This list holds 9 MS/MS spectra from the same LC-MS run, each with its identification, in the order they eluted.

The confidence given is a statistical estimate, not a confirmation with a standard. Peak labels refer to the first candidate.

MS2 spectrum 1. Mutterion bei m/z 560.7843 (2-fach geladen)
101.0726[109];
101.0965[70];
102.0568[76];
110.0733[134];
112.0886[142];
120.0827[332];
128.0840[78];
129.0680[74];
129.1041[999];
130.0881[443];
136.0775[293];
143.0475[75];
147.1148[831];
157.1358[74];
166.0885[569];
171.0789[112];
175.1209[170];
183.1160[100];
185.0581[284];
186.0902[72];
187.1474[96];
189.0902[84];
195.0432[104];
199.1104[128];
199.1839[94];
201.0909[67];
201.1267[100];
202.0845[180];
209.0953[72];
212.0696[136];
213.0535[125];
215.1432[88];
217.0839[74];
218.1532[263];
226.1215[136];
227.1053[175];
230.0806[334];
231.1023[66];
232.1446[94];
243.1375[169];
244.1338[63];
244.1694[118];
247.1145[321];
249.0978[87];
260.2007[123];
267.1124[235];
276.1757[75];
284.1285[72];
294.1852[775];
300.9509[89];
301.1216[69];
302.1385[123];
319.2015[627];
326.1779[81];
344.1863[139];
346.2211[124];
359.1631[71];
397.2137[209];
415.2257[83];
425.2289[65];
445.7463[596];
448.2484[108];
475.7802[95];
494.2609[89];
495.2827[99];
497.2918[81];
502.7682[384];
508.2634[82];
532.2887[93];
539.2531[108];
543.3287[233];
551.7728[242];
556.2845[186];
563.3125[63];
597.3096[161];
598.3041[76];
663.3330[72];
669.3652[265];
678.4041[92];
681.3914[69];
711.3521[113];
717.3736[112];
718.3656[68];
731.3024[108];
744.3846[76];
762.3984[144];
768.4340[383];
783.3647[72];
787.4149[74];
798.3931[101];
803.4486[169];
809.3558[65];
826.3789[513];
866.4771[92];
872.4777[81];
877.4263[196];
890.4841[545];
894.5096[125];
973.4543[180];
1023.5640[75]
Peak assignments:
110.0733  immonium H
120.0827  immonium F
129.1041  y1-H2O
130.0881  y1-NH3
147.1148  y1
226.1215  b2-H2O
227.1053  b2-NH3
244.1338  b2
359.1631  b3
425.2289  y3
494.2609  y8-H2O^2+
551.7728  precursor-H2O^2+
663.3330  y5
744.3846  y6-H2O
762.3984  y6
826.3789  b7-NH3
877.4263  y7
Rank 1: DKDVTHFMK (highly likely)
Source protein: RNA polymerase factor sigma-54 (rpoN, A0AAW9K617)
Position in protein: 281-289
Protein's organism: Carnobacterium maltaromaticum
Precursor neutral mass: 1119.554 Da
Residues the ladder does not order: D1-K2, T5-H6, F7-M8

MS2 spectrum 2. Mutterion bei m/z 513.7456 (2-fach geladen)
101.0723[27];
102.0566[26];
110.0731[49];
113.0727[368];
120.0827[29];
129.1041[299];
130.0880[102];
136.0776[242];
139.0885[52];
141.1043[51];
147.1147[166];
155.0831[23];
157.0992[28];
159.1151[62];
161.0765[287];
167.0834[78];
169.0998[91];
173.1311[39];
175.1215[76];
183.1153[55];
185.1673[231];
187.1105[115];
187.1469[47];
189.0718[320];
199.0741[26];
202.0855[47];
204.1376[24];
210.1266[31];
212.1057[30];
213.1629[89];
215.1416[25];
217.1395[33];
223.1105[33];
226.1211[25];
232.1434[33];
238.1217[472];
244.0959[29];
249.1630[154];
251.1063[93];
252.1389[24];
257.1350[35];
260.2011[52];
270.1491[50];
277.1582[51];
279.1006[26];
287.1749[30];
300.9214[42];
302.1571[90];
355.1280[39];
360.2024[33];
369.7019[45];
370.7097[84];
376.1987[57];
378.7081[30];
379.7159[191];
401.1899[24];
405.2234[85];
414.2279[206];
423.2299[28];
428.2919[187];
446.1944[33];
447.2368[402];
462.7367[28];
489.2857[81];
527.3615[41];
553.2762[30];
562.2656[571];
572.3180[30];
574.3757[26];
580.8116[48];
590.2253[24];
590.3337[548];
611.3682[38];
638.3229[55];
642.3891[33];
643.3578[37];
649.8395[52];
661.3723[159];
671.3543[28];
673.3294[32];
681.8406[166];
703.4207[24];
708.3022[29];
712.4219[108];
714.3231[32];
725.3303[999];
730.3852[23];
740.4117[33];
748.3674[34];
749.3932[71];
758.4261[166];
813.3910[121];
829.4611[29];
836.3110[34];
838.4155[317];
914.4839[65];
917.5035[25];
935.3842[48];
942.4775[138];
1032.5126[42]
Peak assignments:
101.0723  immonium Q
136.0776  immonium Y
161.0765  a2
175.1215  y1
189.0718  b2
232.1434  y2
302.1571  b3
360.2024  y3
447.2368  y4
562.2656  y5
708.3022  y6-NH3
725.3303  y6
838.4155  y7
Rank 1: GMIYDSQGR (almost certain)
Source protein: Penicillin-binding protein 2 (RAK27_06290, A0AAW9K055)
Position in protein: 67-75
Protein's organism: Carnobacterium maltaromaticum
Precursor neutral mass: 1025.477 Da
Residues the ladder does not order: G1-M2

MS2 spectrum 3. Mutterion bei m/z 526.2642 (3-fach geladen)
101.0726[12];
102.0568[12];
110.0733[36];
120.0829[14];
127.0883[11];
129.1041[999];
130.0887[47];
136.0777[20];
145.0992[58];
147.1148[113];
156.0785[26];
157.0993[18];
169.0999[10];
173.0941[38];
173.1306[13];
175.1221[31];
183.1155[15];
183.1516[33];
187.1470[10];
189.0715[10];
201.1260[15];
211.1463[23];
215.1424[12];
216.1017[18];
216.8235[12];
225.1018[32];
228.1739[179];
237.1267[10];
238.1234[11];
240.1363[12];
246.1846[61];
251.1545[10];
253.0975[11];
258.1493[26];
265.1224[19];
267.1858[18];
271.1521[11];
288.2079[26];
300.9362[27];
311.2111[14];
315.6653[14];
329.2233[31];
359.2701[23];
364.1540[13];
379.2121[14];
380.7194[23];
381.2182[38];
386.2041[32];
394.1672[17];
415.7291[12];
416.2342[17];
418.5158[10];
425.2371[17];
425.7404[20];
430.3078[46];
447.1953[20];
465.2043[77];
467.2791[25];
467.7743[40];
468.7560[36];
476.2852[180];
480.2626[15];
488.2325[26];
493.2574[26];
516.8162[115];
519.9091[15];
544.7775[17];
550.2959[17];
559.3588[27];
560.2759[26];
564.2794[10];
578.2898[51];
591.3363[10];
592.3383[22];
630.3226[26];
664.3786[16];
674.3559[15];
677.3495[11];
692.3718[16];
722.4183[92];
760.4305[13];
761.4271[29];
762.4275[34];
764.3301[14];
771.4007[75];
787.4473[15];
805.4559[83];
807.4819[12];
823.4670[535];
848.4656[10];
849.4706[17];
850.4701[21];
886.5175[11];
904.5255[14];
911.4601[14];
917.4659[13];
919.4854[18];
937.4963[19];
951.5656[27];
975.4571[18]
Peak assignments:
110.0733  immonium H
120.0829  immonium F
145.0992  a2
173.0941  b2
175.1221  y1
386.2041  y7^2+
480.2626  y4
488.2325  y9^2+
544.7775  y10^2+
771.4007  y7
911.4601  y9-CH4SO
975.4571  y9
Rank 1: TANTTIGM[+15.9949]PGHFSAR (highly likely)
Source protein: Ethanolamine ammonia-lyase large subunit (eutB, A0AAW9JR96)
Position in protein: 146-160
Protein's organism: Carnobacterium maltaromaticum
Precursor neutral mass: 1575.771 Da
Residues the ladder does not order: T1-A2, N3-T5, G7-M8, P9-H11, F12-A14
Probably mixed in: VKTYEAIVK/2 at m/z 525.82, with y1 147.1148, b2 228.1739, y2 246.1846, b3 329.2233, y3 359.2701, y4 430.3078, b6 692.3718, y6 722.4183, b7 805.4559, y7 823.4670, b8 904.5255, y8 951.5656

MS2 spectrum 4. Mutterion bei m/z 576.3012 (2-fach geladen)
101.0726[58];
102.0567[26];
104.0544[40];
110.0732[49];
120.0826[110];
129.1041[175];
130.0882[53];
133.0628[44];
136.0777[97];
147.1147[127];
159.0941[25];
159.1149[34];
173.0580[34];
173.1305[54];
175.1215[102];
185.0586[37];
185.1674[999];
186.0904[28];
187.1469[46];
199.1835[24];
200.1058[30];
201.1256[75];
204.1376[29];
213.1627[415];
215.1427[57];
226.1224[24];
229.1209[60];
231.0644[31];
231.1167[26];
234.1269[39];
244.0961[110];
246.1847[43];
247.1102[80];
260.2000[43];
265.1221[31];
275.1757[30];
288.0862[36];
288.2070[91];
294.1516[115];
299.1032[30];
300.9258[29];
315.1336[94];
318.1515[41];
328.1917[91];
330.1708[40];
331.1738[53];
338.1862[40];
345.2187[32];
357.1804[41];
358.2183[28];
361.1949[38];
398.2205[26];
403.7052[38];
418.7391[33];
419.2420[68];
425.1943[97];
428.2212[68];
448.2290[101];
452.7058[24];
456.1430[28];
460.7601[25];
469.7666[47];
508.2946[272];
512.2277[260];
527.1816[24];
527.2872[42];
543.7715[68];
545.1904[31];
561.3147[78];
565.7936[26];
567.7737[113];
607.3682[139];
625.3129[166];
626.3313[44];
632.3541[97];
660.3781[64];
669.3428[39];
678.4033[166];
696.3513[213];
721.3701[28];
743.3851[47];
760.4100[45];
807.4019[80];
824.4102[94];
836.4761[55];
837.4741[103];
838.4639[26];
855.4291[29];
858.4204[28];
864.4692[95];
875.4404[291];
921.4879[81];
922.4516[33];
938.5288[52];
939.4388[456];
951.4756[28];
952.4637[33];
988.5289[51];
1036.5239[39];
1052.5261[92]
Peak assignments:
101.0726  immonium Q
104.0544  immonium M
129.1041  y1-H2O
130.0882  y1-NH3
147.1147  y1
173.1305  internal LS-CO
185.1674  a2
200.1058  internal QA
201.1256  internal LS
213.1627  b2
229.1209  internal LD
244.0961  internal DQ
294.1516  y2
315.1336  internal DQA
328.1917  b3
357.1804  internal LDQ
361.1949  y3-CH4SO
403.7052  y7-H2O^2+
425.1943  y3
428.2212  internal LDQA
448.2290  y4-CH4SO
512.2277  y4
527.2872  b5
561.3147  y5-CH4SO
625.3129  y5
632.3541  y6-CH4SO
696.3513  y6
760.4100  y7-CH4SO
824.4102  y7
875.4404  y8-CH4SO
939.4388  y8
988.5289  y9-CH4SO
1052.5261  y9
Rank 1: VLDQALSMM[+15.9949]K (highly likely)
Source protein: PTS sugar transporter subunit IIB (RAK27_08310, A0AAW9K8Q3)
Position in protein: 96-105
Protein's organism: Carnobacterium maltaromaticum
Precursor neutral mass: 1150.588 Da
Residues the ladder does not order: none

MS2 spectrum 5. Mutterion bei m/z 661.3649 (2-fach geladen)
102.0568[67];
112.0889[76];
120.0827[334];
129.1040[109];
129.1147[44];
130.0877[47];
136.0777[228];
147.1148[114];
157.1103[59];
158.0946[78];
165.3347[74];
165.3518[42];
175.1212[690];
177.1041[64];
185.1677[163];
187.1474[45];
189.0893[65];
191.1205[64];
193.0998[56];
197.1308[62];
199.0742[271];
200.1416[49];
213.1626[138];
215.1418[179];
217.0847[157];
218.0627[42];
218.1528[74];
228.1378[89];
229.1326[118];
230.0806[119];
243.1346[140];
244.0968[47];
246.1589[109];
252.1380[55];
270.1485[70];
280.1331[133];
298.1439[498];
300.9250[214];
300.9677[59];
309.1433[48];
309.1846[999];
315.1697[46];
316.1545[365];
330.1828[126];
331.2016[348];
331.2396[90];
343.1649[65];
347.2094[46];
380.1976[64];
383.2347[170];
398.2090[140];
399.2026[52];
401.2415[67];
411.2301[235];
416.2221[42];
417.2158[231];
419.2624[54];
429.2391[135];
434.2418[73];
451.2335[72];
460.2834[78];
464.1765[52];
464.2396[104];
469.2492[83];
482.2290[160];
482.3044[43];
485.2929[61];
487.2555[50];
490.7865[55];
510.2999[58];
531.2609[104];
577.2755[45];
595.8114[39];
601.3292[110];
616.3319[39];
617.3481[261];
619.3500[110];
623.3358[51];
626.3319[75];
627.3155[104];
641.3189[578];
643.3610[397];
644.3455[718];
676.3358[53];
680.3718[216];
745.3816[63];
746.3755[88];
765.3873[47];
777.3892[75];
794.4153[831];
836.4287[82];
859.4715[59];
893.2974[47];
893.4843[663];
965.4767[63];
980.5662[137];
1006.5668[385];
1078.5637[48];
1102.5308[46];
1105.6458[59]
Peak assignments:
102.0568  a1
129.1040  y1-H2O
130.0877  y1-NH3
136.0777  immonium Y
147.1148  y1
189.0893  a2
199.0742  b2-H2O
200.1416  y2-H2O
217.0847  b2
218.1528  y2
298.1439  b3-H2O
316.1545  b3
331.2396  y3
401.2415  a4
411.2301  b4-H2O
429.2391  b4
460.2834  y4
510.2999  b5-H2O
680.3718  y6
777.3892  y7-NH3
794.4153  y7
893.4843  y8
1006.5668  y9
1105.6458  y10
Rank 1: ESVLVNGYELAK (almost certain)
Source protein: Prolyl oligopeptidase family serine peptidase (RAK27_17360, A0AAW9K6V8)
Position in protein: 41-52
Protein's organism: Carnobacterium maltaromaticum
Precursor neutral mass: 1320.715 Da
Residues the ladder does not order: E1-S2, G7-Y8

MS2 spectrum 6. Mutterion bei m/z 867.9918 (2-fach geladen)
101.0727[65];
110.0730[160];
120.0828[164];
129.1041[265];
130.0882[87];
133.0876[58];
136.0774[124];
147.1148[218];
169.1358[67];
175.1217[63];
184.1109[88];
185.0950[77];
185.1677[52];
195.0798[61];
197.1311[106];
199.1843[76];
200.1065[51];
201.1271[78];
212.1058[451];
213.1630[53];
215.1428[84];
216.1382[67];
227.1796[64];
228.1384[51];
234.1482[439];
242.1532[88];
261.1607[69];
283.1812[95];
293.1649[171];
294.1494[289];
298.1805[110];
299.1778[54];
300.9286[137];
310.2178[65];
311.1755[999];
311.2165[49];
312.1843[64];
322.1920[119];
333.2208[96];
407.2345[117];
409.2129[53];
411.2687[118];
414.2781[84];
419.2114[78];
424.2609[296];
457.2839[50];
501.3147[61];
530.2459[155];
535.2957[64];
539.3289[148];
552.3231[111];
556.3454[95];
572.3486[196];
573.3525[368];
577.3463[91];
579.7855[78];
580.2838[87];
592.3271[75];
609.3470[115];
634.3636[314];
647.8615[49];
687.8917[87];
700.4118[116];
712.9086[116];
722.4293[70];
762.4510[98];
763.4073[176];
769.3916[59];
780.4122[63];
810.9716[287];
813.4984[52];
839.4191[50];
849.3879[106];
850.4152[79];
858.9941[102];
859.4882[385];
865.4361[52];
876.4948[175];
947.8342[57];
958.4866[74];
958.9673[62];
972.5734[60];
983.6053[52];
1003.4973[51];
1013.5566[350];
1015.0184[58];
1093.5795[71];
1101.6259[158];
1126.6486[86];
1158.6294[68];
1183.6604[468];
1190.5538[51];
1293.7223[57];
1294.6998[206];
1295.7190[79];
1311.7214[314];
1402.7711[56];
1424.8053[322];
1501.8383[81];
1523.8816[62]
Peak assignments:
101.0727  immonium Q
110.0730  immonium H
120.0828  immonium F
129.1041  y1-H2O
130.0882  y1-NH3
147.1148  y1
169.1358  internal PV-CO
184.1109  a2
185.1677  internal VI-CO
195.0798  b2-NH3
197.1311  internal PV
212.1058  b2
213.1630  internal VI
216.1382  y2-H2O
234.1482  y2
242.1532  internal IQ
283.1812  a3
293.1649  b3-H2O
294.1494  b3-NH3
299.1778  internal IQG
310.2178  internal PVI
311.1755  b3
333.2208  y3
407.2345  b4-NH3
424.2609  b4
535.2957  b5-NH3
552.3231  b5
577.3463  y5
592.3271  y11^2+
609.3470  b6
634.3636  y6
712.9086  y13^2+
722.4293  b7
762.4510  y14^2+
763.4073  y7
810.9716  y15^2+
858.9941  precursor-H2O^2+
859.4882  b8
876.4948  y8
972.5734  b9
1013.5566  y9
1101.6259  b10
1126.6486  y10
1158.6294  b11
1183.6604  y11
1293.7223  y12-H2O
1294.6998  y12-NH3
1311.7214  y12
1402.7711  b13
1424.8053  y13
1501.8383  b14
1523.8816  y14
Rank 1: NPVIQGIHLEGPFVSK (almost certain)
Source protein: N-acetylglucosamine-6-phosphate deacetylase (nagA, A0AAW9JQN7)
Position in protein: 120-135
Protein's organism: Carnobacterium maltaromaticum
Precursor neutral mass: 1733.969 Da
Residues the ladder does not order: P12-F13

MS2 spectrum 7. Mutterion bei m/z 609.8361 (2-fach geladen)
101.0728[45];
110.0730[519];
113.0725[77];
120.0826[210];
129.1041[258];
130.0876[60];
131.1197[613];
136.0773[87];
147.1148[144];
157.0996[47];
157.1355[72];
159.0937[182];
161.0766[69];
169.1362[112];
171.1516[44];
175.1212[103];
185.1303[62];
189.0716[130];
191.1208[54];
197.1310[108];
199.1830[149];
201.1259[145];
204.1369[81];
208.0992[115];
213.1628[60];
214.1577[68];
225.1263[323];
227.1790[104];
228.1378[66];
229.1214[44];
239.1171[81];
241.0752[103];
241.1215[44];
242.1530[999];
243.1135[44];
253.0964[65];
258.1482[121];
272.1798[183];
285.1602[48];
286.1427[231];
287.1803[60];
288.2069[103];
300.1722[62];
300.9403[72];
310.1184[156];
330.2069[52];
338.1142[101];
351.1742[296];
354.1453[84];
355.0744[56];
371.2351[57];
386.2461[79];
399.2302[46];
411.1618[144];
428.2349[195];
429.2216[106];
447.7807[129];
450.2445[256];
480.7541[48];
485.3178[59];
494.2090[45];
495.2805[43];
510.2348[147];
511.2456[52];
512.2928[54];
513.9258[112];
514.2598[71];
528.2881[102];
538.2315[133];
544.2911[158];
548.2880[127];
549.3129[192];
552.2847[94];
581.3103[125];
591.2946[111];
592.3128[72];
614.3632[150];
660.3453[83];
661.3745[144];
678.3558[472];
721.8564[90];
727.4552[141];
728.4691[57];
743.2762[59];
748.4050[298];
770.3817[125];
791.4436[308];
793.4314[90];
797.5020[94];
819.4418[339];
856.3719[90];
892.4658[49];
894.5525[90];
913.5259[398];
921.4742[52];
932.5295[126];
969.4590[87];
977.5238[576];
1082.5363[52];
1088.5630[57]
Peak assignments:
101.0728  immonium Q
129.1041  y1-H2O
130.0876  y1-NH3
147.1148  y1
159.0937  immonium W
204.1369  y2
214.1577  a2
225.1263  b2-NH3
242.1530  b2
351.1742  y3
386.2461  y4-CH4SO
428.2349  b3
429.2216  internal WIE
450.2445  y4
480.7541  y8-NH3^2+
485.3178  y5-CH4SO
528.2881  internal WIEV
544.2911  y9-H2O^2+
549.3129  y5
614.3632  y6-CH4SO
660.3453  y6-H2O
678.3558  y6
791.4436  y7
913.5259  y8-CH4SO
977.5238  y8
1088.5630  y9-NH3
Rank 1: LQWIEVVM[+15.9949]GK (highly likely)
Source protein: Alpha-keto-acid decarboxylase (RAK27_02495, A0AAW9JPW6)
Position in protein: 520-529
Protein's organism: Carnobacterium maltaromaticum
Precursor neutral mass: 1217.658 Da
Residues the ladder does not order: L1-Q2

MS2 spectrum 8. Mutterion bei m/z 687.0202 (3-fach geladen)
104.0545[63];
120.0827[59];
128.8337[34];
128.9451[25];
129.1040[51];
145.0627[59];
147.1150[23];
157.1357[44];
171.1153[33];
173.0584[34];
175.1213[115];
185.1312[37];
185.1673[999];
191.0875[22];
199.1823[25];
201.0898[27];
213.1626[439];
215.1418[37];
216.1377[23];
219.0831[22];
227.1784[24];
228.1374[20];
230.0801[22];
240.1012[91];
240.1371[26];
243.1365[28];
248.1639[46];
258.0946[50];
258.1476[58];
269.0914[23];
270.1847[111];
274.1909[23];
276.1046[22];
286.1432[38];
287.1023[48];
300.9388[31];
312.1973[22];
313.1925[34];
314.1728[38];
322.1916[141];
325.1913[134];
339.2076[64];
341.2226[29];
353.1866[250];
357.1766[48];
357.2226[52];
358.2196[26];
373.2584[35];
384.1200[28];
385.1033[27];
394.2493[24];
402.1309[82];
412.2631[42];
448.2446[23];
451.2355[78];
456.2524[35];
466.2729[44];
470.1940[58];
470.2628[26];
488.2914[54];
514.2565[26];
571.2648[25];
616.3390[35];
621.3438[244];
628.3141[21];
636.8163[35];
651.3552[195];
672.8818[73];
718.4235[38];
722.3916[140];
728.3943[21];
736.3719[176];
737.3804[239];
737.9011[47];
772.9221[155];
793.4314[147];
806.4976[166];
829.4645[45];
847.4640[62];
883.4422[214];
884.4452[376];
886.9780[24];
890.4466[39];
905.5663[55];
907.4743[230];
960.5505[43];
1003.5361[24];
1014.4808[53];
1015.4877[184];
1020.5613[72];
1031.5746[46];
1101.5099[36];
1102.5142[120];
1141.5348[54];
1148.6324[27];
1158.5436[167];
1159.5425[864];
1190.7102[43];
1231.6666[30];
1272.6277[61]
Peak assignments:
129.1040  y1-H2O
145.0627  a2
147.1150  y1
173.0584  b2
248.1639  y2
269.0914  b3-H2O
287.1023  b3
384.1200  b4-H2O
385.1033  b4-NH3
402.1309  b4
448.2446  y4
616.3390  y12^2+
672.8818  y13^2+
718.4235  y7
728.3943  y14-H2O^2+
772.9221  y15^2+
829.4645  y16^2+
847.4640  y8
886.9780  y17^2+
960.5505  y9
1231.6666  y12
Rank 1: DGNDLAEIEAAIEAAKAETK (highly likely)
Source protein: Transketolase (tkt, A0AAW9JZU0)
Position in protein: 219-238
Protein's organism: Carnobacterium maltaromaticum
Precursor neutral mass: 2058.039 Da
Residues the ladder does not order: D1-G2, A6-E7, E9-A11, A14-K16, A17-E18
Probably mixed in: VLGSMFDGIEFR/2 at m/z 685.85, with y1 175.1213, b2 213.1626, b3 270.1847, y2 322.1916, y3 451.2355, y5 621.3438, y6 736.3719, y7 883.4422, y8 1014.4808, y10 1158.5436

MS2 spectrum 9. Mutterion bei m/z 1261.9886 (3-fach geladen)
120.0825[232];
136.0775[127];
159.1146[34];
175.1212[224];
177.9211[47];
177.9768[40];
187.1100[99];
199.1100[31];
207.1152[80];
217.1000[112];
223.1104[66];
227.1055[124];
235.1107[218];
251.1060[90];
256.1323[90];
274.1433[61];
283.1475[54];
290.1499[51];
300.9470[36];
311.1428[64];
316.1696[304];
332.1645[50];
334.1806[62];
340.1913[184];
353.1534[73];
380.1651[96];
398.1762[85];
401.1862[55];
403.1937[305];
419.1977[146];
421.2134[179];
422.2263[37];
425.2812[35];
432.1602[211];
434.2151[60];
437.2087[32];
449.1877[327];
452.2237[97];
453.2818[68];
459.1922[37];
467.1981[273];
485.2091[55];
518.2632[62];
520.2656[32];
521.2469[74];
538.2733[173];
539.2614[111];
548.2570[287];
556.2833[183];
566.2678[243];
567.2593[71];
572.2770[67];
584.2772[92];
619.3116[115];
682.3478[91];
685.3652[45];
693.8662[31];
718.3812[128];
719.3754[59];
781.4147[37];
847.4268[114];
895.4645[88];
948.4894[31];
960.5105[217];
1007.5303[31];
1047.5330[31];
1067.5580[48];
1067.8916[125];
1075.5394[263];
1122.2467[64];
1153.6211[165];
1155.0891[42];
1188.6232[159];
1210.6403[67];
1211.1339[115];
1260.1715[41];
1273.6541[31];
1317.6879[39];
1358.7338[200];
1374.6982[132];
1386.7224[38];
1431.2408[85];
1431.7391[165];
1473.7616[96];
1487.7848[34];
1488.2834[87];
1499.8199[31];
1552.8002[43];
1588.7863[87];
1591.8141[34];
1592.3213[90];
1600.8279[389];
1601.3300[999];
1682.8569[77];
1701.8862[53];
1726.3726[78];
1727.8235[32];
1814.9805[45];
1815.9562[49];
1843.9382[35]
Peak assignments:
120.0825  immonium F
136.0775  immonium Y
159.1146  internal SV-CO
175.1212  y1
187.1100  internal SV
199.1100  internal PE-CO
207.1152  a2
217.1000  b2-H2O
223.1104  internal SY-CO
227.1055  internal PE
235.1107  b2
251.1060  internal SY
256.1323  internal SVS-H2O
274.1433  internal SVS
290.1499  y2
316.1696  b3-H2O
334.1806  b3
340.1913  internal PEL
421.2134  b4
437.2087  internal SVSY
518.2632  y4
538.2733  y9^2+
556.2833  a5
566.2678  b5-H2O
584.2772  b5
619.3116  y5
682.3478  internal PELIND
718.3812  y6
847.4268  y7
960.5105  y8
1067.5580  y19-H2O^2+
1075.5394  y9
1153.6211  y21^2+
1188.6232  y10
1210.6403  y22^2+
1211.1339  y22^2+ iso1
1260.1715  y23^2+
1317.6879  y24^2+
1358.7338  y12
1374.6982  y25^2+
1431.2408  y26^2+
1431.7391  y26^2+ iso1
1473.7616  y13
1487.7848  y27^2+
1488.2834  y27^2+ iso1
1588.7863  y14
1592.3213  y29-NH3^2+
1600.8279  y29^2+
1601.3300  y29^2+ iso1
1682.8569  b31-NH3^2+
1701.8862  y15
Rank 1: FSVSYPELINDVNPGSHILLDDGLIDLEVTDIDR (almost certain)
Source protein: Pyruvate kinase (pyk, A0AAW9JYQ7)
Position in protein: 104-137
Protein's organism: Carnobacterium maltaromaticum
Precursor neutral mass: 3782.944 Da
Residues the ladder does not order: F1-S2, P6-E7, P14-L19, G23-L24, D31-I32

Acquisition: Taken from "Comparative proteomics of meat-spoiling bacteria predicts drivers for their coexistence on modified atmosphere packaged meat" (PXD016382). Sample details: material: bacterial cells; medium: meat simulation medium; time: exponential growth phase. The digest was prepared with trypsin. Mass spectrometer: Q Exactive HF-X. Fragmentation method: HCD.